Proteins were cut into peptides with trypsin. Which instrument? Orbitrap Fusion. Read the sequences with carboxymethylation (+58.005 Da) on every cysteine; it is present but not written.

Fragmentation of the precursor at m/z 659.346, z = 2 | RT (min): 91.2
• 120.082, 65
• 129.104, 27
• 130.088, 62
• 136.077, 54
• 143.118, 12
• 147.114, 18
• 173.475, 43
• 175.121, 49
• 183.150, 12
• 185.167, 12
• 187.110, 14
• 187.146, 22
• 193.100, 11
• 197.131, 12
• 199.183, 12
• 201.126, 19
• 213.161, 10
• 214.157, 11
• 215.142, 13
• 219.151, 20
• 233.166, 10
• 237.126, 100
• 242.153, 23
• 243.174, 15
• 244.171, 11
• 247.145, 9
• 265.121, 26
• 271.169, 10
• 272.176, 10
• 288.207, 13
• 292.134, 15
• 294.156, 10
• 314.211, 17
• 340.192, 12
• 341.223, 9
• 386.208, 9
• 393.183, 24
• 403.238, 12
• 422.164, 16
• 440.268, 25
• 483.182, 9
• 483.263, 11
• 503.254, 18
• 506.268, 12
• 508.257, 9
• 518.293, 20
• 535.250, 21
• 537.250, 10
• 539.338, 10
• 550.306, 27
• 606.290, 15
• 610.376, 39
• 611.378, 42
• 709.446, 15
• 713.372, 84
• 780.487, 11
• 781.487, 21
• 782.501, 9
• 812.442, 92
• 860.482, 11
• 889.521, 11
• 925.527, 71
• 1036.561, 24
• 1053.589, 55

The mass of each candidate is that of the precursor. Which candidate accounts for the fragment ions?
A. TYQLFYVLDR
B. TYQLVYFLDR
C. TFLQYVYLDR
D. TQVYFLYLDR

TYQLVYFLDR, candidate B. The b and y ions that match come to 7 for A, 9 for B, 1 for C and 2 for D.

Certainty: 99%
Peak identities: immonium F = 120.082 | immonium Y = 136.077 | y1 = 175.121 | internal LV-CO = 185.167 | internal LV = 213.161 | internal QL-CO = 214.157 | a2 = 237.126 | internal QL = 242.153 | b2 = 265.121 | internal YQ = 292.134 | internal QLV = 341.223 | y3-NH3 = 386.208 | b3 = 393.183 | y3 = 403.238 | b4 = 506.268 | y8-H2O++ = 518.293 | y4 = 550.306 | y5 = 713.372 | y6 = 812.442 | y7 = 925.527 | y8-NH3 = 1036.561 | y8 = 1053.589